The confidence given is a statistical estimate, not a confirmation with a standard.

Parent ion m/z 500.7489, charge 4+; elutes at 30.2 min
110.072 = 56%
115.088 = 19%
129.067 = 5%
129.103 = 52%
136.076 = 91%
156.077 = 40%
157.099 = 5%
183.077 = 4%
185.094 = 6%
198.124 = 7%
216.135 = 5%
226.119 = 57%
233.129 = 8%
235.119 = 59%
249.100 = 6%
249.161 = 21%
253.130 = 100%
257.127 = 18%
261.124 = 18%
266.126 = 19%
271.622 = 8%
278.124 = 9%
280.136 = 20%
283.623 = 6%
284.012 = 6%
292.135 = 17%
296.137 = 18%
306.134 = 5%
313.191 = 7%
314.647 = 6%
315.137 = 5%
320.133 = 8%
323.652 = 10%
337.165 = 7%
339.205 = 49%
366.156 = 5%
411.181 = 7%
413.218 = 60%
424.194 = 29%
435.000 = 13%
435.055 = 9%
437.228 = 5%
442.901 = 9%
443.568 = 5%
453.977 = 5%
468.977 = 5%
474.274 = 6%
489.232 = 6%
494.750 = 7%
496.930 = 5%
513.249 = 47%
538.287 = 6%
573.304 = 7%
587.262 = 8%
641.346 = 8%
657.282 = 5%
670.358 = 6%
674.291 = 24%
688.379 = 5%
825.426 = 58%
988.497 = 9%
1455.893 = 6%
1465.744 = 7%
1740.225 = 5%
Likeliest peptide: SAHQYSPQLYPSKPYPH (confidence 0.99)
Mods: none; Calculated monoisotopic mass: 1998.9588 Da; Precursor error: +3.8 ppm; Matched intensity: 74%; Backbone bonds with an ion: 10 of 16; Taxon: Homo sapiens
Marked peaks:
H immonium: 110.07
Y immonium: 136.08
y1: 156.08
int(SP-CO): 157.10
int(SP): 185.09
int(PQ-CO): 198.12
int(SK): 216.14
int(PQ): 226.12
int(YP-CO): 233.13
y2-H2O: 235.12
y2: 253.13
y4²⁺: 257.13
int(YP): 261.12
int(HQ): 266.13
b3-H2O: 278.12
b3: 296.14
int(PSK): 313.19
int(AHQ): 337.17
int(PQL): 339.21
y7²⁺: 413.22
b4: 424.19
y11³⁺: 442.90
y8²⁺: 494.75
y4: 513.25
int(PSKPY): 573.30
b5: 587.26
y5: 641.35
int(PSKPYP): 670.36
b6: 674.29
y7: 825.43
y8: 988.50

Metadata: organism=Homo sapiens. MS/MS fragmentation: HCD.